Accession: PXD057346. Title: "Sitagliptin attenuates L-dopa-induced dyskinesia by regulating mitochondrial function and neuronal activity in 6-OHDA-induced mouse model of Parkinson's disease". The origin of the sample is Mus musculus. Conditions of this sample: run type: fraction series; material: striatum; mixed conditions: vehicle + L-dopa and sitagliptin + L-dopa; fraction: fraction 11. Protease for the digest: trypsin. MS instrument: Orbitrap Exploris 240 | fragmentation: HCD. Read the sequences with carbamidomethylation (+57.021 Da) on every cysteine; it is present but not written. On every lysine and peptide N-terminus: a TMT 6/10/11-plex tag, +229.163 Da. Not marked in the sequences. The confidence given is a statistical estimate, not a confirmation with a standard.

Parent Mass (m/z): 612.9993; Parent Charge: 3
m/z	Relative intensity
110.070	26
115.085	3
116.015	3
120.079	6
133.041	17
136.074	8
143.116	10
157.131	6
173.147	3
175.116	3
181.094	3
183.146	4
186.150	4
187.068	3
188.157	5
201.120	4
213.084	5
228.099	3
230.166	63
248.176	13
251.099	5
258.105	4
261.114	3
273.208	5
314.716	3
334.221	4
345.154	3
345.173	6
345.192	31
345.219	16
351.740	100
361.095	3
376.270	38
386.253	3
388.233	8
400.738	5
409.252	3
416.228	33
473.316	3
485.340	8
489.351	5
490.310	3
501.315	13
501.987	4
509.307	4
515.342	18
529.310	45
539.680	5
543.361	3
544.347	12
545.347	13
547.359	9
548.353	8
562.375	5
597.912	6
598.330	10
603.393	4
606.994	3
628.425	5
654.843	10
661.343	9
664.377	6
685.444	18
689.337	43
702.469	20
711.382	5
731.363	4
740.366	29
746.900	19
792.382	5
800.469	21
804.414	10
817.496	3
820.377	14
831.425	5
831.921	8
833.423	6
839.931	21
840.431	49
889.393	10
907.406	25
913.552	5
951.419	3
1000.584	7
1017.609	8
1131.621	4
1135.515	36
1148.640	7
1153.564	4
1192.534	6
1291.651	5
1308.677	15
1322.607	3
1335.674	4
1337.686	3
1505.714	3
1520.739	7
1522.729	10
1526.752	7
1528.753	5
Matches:
- DAICMSLDGLRK (prob. 0.99)
PTMs: only the fixed ones; Error: -13.2 ppm; Share of listed intensity explained: 61%; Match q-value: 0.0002; Organism: Mus musculus; Measured neutral mass: 1835.976 Da; Stretches of unproven order: L10-R11
Fragment annotation: 351.740 (y4++) | 230.166 (intact tag) | 529.310 (b3) | 689.337 (b4) | 376.270 (y1) | 1135.515 (b8) | 416.228 (b2) | 345.192 (b1) | 907.406 (b6) | 800.469 (y5-NH3) | 702.469 (y4) | 746.900 (y11++) | 515.342 (y2-NH3) | 685.444 (y4-NH3) | 133.041 (imm. C(cam)) | 1308.677 (y9) | 820.377 (b5) | 501.315 (a3) | 889.393 (b6-H2O) | 654.843 (y9++) | 661.343 (a4) | 388.233 (a2) | 1017.609 (y7) | 1000.584 (y7-NH3) | 1148.640 (y8) | 1192.534 (b9) | 711.382 (y10++) | 913.552 (y6-NH3) | 1291.651 (y9-NH3) | 400.738 (y5-NH3++) | 792.382 (a5) | 628.425 (y3-NH3) | 509.307 (y7++) | 731.363 (b11++) | 1131.621 (y8-NH3) | 201.120 (int SL) | 606.994 (precursor-H2O+++) | 314.716 (y3-NH3++) | 409.252 (y5++) | 345.154 (int AIC) | 817.496 (y5)